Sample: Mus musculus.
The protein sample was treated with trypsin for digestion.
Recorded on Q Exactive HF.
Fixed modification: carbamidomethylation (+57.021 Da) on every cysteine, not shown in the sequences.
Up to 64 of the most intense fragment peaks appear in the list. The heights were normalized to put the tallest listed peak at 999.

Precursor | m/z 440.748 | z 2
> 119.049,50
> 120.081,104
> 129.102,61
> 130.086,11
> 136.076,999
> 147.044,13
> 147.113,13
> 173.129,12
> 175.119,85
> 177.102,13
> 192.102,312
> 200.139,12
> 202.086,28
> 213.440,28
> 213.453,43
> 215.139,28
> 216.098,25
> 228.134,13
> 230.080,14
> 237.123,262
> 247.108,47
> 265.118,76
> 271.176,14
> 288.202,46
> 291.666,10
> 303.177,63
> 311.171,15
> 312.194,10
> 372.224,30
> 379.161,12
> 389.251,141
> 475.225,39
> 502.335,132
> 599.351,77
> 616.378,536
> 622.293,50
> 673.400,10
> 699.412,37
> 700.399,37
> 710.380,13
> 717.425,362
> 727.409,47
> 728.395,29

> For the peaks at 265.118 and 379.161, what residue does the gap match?
The residue mass of asparagine (N) is 114.043, which matches the gap of 114.043.

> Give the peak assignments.
- y1, 175.12
- y2, 288.20
- y3, 389.25
- y4, 502.34
- y5, 616.38
- y6, 717.43
- b2, 265.12
- b3, 379.16
- y2-NH3, 271.18
- y3-NH3, 372.22
- y5-NH3, 599.35
- y6-H2O, 699.41
- y6-NH3, 700.40
- b2-H2O, 247.11
- a2, 237.12
- NL-CO internal, 200.14
- LT internal, 215.14
- TN internal, 216.10
- NL internal, 228.13
- imm Y, 136.08

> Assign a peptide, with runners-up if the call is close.
1. YTNLTLR | 99%

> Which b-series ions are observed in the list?
b2 and b3.

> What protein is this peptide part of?
WD repeat-containing protein 1 (Wdr1, O88342), residues 390 to 396.

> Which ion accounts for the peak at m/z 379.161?
That's b3 at m/z 379.161, in other words the first 3 residues (YTN), charge 1+.

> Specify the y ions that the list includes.
y1, y2, y3, y4, y5 and y6.